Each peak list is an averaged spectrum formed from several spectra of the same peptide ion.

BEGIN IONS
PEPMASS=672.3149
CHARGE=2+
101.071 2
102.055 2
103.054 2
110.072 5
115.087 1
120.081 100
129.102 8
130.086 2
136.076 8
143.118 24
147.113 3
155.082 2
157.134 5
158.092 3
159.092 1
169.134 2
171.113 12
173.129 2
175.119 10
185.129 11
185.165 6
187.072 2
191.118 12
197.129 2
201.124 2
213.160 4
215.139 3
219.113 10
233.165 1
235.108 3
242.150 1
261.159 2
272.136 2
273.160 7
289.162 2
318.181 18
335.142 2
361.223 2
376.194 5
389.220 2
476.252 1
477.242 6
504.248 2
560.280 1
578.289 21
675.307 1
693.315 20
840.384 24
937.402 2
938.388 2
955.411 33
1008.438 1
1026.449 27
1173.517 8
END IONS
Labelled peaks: 175.119 = y1 +R | 289.162 = y2 +N | 376.194 = y3 +S | 477.242 = y4 +T | 578.289 = y5 +T | 693.315 = y6 +D | 840.384 = y7 +F | 955.411 = y8 +D | 1026.449 = y9 +A | 1173.517 = y10 +F | 171.113 = b2 +GL | 318.181 = b3 +F | 389.220 = b4 +A | 504.248 = b5 +D | 158.092 = y1-NH3 | 272.136 = y2-NH3 | 560.280 = y5-H2O | 675.307 = y6-H2O | 937.402 = y8-H2O | 938.388 = y8-NH3 | 1008.438 = y9-H2O | 143.118 = a2 | 361.223 = a4 | 476.252 = a5 | 187.072 = int AD | 191.118 = int FA-CO | 219.113 = int FA | 233.165 = int LF-CO | 261.159 = int LF | 120.081 = imm. F
Putative IDs:
- GLFADFDTTSNR [very strong]
Mods: none; Chemical formula: C58H86N16O21; Matched intensity: 80%; Backbone bonds with an ion: 10 of 11; Order not shown by the fragments: G1-L2

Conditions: The biological material was derived from Escherichia coli. Peptide fragmentation: HCD.